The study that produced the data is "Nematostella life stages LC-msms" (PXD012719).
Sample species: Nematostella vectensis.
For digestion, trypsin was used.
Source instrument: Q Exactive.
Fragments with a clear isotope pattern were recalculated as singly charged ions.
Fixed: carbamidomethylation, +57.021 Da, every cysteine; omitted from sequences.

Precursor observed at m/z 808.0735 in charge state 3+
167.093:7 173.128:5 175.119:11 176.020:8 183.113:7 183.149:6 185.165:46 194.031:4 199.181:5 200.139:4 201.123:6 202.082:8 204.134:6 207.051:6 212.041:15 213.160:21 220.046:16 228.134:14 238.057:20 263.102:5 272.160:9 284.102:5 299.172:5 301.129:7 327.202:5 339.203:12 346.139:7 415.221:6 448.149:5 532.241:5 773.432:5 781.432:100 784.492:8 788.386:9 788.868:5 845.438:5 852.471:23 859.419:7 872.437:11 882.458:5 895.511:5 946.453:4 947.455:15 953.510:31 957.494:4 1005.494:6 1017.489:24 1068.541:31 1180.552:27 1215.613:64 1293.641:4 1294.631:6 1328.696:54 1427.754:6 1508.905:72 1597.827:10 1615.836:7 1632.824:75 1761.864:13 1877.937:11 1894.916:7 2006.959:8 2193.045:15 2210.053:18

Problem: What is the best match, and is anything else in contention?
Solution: LVNSMDFSTVIFDTAPTGHTLR - 99%

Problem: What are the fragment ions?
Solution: y1 at 175.119, y7 at 781.432, y8 at 852.471, y9 at 953.510, y10 at 1068.541, y11 at 1215.613, y12 at 1328.696, y13 at 1427.754, y15 at 1615.836, y17 at 1877.937, y20 at 2210.053, b2 at 213.160, b3 at 327.202, b19++ at 1017.489, y15-H2O at 1597.827, y20-NH3 at 2193.045, a2 at 185.165, int TV-CO at 173.128, int TV-H2O at 183.113, int TV at 201.123, int NS at 202.082, int DF at 263.102, int NSMD at 448.149

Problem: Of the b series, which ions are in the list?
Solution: b2, b3 and b19.

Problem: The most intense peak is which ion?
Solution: At m/z 781.432: y7, corresponding to the last 7 residues (PTGHTLR), charge 1+.